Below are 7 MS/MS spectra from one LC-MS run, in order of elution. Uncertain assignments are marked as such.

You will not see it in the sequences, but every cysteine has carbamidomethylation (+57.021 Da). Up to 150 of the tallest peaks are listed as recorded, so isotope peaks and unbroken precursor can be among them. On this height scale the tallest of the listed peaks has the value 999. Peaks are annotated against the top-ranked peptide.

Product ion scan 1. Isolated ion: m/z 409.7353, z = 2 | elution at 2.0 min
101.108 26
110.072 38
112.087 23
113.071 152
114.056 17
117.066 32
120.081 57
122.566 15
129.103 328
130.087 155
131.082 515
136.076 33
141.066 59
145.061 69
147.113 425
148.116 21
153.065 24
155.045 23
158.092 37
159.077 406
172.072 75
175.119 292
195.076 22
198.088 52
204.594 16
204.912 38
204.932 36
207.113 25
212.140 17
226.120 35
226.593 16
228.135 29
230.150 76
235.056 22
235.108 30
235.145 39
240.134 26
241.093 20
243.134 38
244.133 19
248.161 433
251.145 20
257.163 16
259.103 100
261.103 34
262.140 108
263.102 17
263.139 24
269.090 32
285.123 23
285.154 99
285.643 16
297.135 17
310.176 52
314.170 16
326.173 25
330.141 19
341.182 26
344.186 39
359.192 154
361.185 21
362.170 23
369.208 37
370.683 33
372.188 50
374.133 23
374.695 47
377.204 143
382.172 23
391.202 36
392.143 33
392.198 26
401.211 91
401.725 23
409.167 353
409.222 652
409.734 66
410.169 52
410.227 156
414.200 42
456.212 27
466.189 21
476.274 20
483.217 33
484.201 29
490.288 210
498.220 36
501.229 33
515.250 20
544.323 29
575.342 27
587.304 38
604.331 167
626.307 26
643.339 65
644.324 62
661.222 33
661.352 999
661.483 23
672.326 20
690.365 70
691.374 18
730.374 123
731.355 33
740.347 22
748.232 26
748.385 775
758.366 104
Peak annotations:
  147.113 y1
  248.161 y2
  476.274 y4
  575.342 y5
  690.365 y6
  244.133 b2
  129.103 y1-H2O
  130.087 y1-NH3
  230.150 y2-H2O
  226.120 b2-H2O
  326.173 b3-NH3
  101.108 a1
  409.734 prec 2+
  148.116 y1 isotope
  691.374 y6 isotope
Peptide: KDVEVTK
Estimated confidence: 80%
Runners-up: KDVVETK [10%]
These differ by one swap of neighbours.
Another precursor seems to contribute: ASGNLETK, 2+, precursor 410.21. Ions: b2 159.077, b4 330.141, y3 377.204, y4 490.288, y5 604.331, y6 661.352, y7 748.385

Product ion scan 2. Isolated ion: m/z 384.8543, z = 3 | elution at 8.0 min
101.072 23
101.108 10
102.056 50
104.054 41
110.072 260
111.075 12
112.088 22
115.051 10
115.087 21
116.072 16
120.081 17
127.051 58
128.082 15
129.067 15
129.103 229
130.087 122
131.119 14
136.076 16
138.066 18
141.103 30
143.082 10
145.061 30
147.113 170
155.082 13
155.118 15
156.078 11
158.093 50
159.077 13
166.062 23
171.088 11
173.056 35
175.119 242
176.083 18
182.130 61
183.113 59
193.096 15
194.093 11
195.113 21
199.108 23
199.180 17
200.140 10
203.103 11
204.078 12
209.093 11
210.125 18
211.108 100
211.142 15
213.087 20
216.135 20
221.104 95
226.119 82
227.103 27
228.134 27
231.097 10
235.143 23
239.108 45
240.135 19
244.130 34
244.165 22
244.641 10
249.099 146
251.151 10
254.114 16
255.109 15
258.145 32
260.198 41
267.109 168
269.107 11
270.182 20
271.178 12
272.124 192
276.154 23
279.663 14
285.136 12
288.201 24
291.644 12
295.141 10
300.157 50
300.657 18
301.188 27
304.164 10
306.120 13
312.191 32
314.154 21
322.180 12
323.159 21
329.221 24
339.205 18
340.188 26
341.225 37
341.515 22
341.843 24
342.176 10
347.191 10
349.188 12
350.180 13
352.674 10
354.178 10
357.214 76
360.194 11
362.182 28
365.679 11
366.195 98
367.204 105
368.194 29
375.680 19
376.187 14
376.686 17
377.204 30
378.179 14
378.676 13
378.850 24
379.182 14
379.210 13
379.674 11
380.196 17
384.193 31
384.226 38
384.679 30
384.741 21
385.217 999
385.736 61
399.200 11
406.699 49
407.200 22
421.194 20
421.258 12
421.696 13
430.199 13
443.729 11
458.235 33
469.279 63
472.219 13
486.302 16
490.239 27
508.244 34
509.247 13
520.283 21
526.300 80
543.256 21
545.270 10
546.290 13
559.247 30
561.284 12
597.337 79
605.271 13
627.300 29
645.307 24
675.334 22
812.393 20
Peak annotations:
  147.113 y1
  276.154 y2
  377.204 y3
  443.729 y7 2+
  267.109 b2
  380.196 b3
  508.244 b4
  645.307 b5
  323.159 b5 2+
  129.103 y1-H2O
  130.087 y1-NH3
  258.145 y2-H2O
  378.179 y6-H2O 2+
  378.676 y6-NH3 2+
  249.099 b2-H2O
  362.182 b3-H2O
  490.239 b4-H2O
  627.300 b5-H2O
  314.154 b5-H2O 2+
  379.674 b6-H2O 2+
  430.199 b7-H2O 2+
  102.056 a1
  378.850 prec-H2O 3+
  379.210 internal HLQ
  101.072 Q immonium
  101.108 K immonium
  104.054 M immonium
  110.072 H immonium
  111.075 H immonium isotope
  379.182 prec-H2O 3+ isotope
  509.247 b4 isotope
Peptide: EHLQHMTEK
Estimated confidence: 99%
Precursor mass error: +1.5 ppm
Share of listed intensity explained: 27%
Another precursor seems to contribute: GDAGPAGPK, 2+, precursor 385.20. Ions: b2 173.056, y2 244.165, y3 301.188, y5 469.279, y6 526.300, y7 597.337

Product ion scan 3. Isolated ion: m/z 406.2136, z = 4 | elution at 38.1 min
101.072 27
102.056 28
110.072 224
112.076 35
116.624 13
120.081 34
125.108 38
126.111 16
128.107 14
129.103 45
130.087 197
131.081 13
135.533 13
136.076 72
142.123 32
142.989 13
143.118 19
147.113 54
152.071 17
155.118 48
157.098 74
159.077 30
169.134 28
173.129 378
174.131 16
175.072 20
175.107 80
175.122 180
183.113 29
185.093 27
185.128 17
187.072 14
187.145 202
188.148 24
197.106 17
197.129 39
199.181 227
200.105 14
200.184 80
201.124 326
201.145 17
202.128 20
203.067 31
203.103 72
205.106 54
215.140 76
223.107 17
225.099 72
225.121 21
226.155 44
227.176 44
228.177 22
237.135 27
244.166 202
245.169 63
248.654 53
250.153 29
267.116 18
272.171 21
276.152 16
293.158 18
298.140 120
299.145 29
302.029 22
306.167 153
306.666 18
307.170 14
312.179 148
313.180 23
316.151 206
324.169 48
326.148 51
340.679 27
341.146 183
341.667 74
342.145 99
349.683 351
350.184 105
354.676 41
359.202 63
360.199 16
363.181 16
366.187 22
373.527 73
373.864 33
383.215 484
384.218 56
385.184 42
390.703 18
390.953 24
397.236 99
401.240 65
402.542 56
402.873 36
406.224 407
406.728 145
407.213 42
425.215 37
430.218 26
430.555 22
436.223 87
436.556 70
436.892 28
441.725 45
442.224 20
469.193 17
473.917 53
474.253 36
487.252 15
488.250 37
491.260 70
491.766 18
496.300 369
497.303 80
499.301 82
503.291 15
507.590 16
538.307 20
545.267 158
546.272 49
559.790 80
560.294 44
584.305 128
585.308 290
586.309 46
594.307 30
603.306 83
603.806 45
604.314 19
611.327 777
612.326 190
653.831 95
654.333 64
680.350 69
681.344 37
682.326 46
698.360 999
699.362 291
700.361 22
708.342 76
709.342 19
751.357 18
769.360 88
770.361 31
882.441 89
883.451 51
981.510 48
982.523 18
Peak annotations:
  175.122 y1
  272.171 y2
  359.202 y3
  488.250 y4
  545.267 y5
  682.326 y6
  341.667 y6 2+
  769.360 y7
  385.184 y7 2+
  882.441 y8
  441.725 y8 2+
  981.510 y9
  491.260 y9 2+
  559.790 y10 2+
  373.527 y10 3+
  603.306 y11 2+
  402.542 y11 3+
  653.831 y12 2+
  436.223 y12 3+
  473.917 y13 3+
  203.103 b2
  751.357 y7-H2O
  594.307 y11-H2O 2+
  185.093 b2-H2O
  175.107 a2
  324.169 internal SHV
  326.148 internal TSH
  425.215 internal TSHV
  102.056 E immonium
  110.072 H immonium
  373.864 y10 3+ isotope
  402.873 y11 3+ isotope
  436.556 y12 3+ isotope
  436.892 y12 3+ 2nd isotope
  442.224 y8 2+ isotope
  474.253 y13 3+ isotope
  491.766 y9 2+ isotope
  546.272 y5 isotope
  560.294 y10 2+ isotope
  603.806 y11 2+ isotope
  654.333 y12 2+ isotope
  770.361 y7 isotope
  883.451 y8 isotope
  982.523 y9 isotope
Peptide: TTLTSHVLSHGESPR
Estimated confidence: 99%
Precursor mass error: +2.0 ppm
Share of listed intensity explained: 22%

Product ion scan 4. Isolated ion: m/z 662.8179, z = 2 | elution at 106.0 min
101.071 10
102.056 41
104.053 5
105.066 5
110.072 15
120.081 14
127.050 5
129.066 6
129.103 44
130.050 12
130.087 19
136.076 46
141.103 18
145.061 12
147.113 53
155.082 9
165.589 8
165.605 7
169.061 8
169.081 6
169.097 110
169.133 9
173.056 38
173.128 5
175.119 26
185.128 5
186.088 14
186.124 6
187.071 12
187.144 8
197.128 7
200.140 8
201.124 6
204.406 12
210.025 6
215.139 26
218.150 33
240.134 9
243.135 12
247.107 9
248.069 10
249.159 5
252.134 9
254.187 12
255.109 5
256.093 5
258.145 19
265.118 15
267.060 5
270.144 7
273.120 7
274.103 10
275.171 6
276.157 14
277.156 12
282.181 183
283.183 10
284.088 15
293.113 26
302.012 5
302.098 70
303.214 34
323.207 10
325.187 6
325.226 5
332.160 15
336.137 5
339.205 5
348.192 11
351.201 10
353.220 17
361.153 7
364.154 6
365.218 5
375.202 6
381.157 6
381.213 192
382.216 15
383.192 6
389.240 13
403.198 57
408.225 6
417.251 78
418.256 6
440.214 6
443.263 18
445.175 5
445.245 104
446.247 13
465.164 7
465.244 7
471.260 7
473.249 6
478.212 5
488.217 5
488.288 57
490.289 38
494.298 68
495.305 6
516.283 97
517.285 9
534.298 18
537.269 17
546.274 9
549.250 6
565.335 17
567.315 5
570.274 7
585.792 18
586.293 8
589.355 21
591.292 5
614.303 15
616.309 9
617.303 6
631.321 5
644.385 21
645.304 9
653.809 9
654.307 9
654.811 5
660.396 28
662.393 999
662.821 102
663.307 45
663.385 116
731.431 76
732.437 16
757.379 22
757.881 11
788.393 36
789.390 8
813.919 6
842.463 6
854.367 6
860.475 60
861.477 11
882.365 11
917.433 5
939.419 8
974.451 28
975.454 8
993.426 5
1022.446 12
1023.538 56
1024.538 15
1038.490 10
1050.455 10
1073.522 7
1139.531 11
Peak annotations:
  147.113 y1
  276.157 y2
  389.240 y3
  490.289 y4
  589.355 y5
  660.396 y6
  731.431 y7
  860.475 y8
  1023.538 y9
  173.056 b2
  302.098 b3
  465.164 b4
  129.103 y1-H2O
  130.087 y1-NH3
  258.145 y2-H2O
  842.463 y8-H2O
  284.088 b3-H2O
  145.061 a2
  274.103 a3
  653.809 prec-H2O 2+
  654.307 prec-NH3 2+
  662.821 prec 2+
  364.154 internal YEA
  102.056 E immonium
  136.076 Y immonium
  654.811 prec-NH3 2+ isotope
  732.437 y7 isotope
  861.477 y8 isotope
  1024.538 y9 isotope
Peptide: DGEYEAAVTLEK
Estimated confidence: 99%
Precursor mass error: +1.4 ppm
Share of listed intensity explained: 21%

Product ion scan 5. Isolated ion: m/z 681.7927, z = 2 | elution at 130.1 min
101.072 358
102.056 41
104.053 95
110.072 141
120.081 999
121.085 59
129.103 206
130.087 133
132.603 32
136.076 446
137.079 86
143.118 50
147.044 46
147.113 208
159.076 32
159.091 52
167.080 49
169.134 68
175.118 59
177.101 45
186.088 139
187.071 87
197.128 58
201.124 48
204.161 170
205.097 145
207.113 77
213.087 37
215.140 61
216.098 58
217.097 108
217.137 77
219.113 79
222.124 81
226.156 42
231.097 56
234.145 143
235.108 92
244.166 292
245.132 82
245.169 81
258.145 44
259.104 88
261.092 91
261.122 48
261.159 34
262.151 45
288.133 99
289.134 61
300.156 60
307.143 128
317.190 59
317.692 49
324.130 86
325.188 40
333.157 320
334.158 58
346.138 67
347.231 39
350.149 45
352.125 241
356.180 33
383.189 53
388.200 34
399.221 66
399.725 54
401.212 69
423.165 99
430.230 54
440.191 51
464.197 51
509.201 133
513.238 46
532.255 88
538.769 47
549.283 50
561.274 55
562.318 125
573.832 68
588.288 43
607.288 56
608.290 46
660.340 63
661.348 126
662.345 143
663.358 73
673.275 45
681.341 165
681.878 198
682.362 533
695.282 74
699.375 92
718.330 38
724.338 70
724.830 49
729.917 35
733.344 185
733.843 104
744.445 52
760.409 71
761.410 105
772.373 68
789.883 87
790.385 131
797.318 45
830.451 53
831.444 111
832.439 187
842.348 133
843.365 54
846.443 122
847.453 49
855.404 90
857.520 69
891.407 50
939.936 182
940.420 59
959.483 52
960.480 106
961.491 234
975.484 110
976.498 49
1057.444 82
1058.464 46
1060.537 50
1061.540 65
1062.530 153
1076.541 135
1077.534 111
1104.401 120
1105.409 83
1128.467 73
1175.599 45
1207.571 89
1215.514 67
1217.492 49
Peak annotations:
  147.113 y1
  307.143 y2
  509.201 y4
  695.282 y5
  842.348 y6
  1057.444 y8
  1128.467 y9
  1215.514 y10
  235.108 b2
  129.103 y1-H2O
  130.087 y1-NH3
  289.134 y2-H2O
  217.097 b2-H2O
  288.133 b3-H2O
  207.113 a2
  673.275 prec-NH3 2+
  101.072 Q immonium
  120.081 F immonium
  159.091 W immonium
  121.085 F immonium isotope
Peptide: FSASQFWSDCK
Estimated confidence: 99%
Precursor mass error: -0.1 ppm
Share of listed intensity explained: 23%
Another precursor seems to contribute: FGQMLGSNMTEFHSQISK, 3+, precursor 681.32. Ions: b2 205.097, y2 234.145, b3 333.157, y3 347.231, b4 464.197, y5 562.318, y6 699.375, y7 846.443, y8 975.484, y9 1076.541, y10 1207.571

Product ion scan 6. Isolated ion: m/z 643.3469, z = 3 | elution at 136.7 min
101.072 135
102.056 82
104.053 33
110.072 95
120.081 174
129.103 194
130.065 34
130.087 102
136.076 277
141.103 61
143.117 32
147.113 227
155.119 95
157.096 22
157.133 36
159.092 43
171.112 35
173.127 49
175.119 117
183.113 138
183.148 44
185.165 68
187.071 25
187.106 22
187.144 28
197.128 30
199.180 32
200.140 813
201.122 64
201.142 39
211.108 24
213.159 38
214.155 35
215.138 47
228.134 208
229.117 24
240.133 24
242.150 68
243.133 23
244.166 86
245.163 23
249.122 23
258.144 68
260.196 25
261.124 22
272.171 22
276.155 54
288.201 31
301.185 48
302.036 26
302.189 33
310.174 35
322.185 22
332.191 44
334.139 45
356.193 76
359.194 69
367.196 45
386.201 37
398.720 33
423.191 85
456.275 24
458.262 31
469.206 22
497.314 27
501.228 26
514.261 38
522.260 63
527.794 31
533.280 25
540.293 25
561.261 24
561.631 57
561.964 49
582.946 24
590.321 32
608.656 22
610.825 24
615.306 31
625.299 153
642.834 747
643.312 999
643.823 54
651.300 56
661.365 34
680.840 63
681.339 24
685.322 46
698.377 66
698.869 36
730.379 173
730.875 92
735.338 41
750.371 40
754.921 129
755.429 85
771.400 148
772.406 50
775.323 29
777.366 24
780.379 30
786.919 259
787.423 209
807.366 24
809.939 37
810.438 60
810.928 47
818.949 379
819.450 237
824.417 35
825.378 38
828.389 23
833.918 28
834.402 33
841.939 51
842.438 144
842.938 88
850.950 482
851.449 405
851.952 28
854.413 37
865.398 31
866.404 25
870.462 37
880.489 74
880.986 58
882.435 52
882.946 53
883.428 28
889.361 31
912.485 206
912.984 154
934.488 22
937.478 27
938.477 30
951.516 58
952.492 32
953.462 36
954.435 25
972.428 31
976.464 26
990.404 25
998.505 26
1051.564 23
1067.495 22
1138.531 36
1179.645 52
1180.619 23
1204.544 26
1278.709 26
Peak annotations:
  147.113 y1
  276.155 y2
  423.191 y3
  522.260 y4
  651.300 y5
  750.371 y6
  865.398 y7
  680.840 y11 2+
  730.379 y12 2+
  786.919 y13 2+
  850.950 y14 2+
  228.134 b2
  356.193 b3
  129.103 y1-H2O
  130.087 y1-NH3
  258.144 y2-H2O
  359.194 y3-CH4SO
  458.262 y4-CH4SO
  698.377 y12-CH4SO 2+
  754.921 y13-CH4SO 2+
  818.949 y14-CH4SO 2+
  841.939 y14-H2O 2+
  842.438 y14-NH3 2+
  211.108 b2-NH3
  200.140 a2
  101.072 Q immonium
  102.056 E immonium
  104.053 M immonium
  201.142 a2 isotope
  681.339 y11 2+ isotope
  730.875 y12 2+ isotope
  755.429 y13-CH4SO 2+ isotope
  787.423 y13 2+ isotope
  819.450 y14-CH4SO 2+ isotope
  842.938 y14-NH3 2+ isotope
  851.449 y14 2+ isotope
  851.952 y14 2+ 2nd isotope
  866.404 y7 isotope
Peptide: NIQIVRPLEDVEVM(ox)EK
Estimated confidence: 99%
Precursor mass error: +5.4 ppm
Share of listed intensity explained: 44%

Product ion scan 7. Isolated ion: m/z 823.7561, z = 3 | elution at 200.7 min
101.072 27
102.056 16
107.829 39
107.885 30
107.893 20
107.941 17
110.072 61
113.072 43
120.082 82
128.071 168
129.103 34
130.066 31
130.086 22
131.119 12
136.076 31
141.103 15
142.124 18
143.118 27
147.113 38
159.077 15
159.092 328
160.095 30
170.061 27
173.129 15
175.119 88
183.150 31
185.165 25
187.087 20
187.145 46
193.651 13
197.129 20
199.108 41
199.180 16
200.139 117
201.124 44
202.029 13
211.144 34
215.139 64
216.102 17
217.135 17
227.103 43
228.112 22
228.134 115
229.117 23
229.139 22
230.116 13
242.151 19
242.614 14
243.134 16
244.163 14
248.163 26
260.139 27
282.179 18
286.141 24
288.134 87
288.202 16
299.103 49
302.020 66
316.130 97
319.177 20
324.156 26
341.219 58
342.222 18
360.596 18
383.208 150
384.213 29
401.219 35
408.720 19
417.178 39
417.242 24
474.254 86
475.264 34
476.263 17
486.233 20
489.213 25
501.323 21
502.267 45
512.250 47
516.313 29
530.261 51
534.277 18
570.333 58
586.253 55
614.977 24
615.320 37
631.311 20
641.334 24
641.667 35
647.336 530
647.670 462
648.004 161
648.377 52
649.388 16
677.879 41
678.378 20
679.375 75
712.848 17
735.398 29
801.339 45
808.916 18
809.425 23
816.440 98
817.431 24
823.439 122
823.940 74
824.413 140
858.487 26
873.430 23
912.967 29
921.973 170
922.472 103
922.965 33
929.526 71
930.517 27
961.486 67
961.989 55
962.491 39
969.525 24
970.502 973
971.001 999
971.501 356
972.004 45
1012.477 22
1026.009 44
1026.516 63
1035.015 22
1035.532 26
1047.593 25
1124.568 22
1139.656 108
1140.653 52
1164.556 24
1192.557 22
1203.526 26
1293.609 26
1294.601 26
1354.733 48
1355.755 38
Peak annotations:
  175.119 y1
  417.242 y3
  516.313 y4
  679.375 y5
  816.440 y6
  408.720 y6 2+
  929.526 y7
  1139.656 y9
  570.333 y9 2+
  1354.733 y12
  677.879 y12 2+
  735.398 y13 2+
  808.916 y14 2+
  873.430 y15 2+
  921.973 y16 2+
  970.502 y17 2+
  1035.015 y18 2+
  215.139 b2
  401.219 b3
  530.261 b4
  912.967 y16-H2O 2+
  961.486 y17-H2O 2+
  1026.009 y18-H2O 2+
  1026.516 y18-NH3 2+
  197.129 b2-H2O
  383.208 b3-H2O
  512.250 b4-H2O
  187.145 a2
  502.267 a4
  159.077 internal GT
  183.150 internal PI-CO
  199.108 internal TP
  211.144 internal PI
  227.103 internal EP
  243.134 internal LE
  260.139 internal TW-CO
  288.134 internal TW
  316.130 internal WE
  324.156 internal EPP
  417.178 internal TWE
  586.253 internal PPEFD
  102.056 E immonium
  110.072 H immonium
  120.082 F immonium
  136.076 Y immonium
  159.092 W immonium
  160.095 W immonium isotope
  384.213 b3-H2O isotope
  678.378 y12 2+ isotope
  922.472 y16 2+ isotope
  922.965 y16 2+ 2nd isotope
  961.989 y17-H2O 2+ isotope
  962.491 y17-H2O 2+ 2nd isotope
  971.001 y17 2+ isotope
  971.501 y17 2+ 2nd isotope
  972.004 y17 2+ 3rd isotope
  1140.653 y9 isotope
Peptide: LTWEPPEFDGGTPILHYVLER
Estimated confidence: 99%
Precursor mass error: +3.6 ppm
Share of listed intensity explained: 59%

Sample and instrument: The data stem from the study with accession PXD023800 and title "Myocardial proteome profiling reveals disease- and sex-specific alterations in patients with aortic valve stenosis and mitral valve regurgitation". Taxon: Homo sapiens. Left ventricular myocardial biopsies from patients with aortic valve stenosis, mitral valve regurgitation and healthy donor hearts were profiled by label-free proteomics to find disease- and sex-specific protein changes. Individual samples were measured on an Orbitrap Fusion, and a pooled reference peptide mix from all groups was measured on a Q Exactive HF-X. The sample: run type: pooled QC; method: Q Exactive HF-X, label-free data-dependent acquisition, unfractionated. Proteolytic enzyme: trypsin. The fragments were produced by HCD.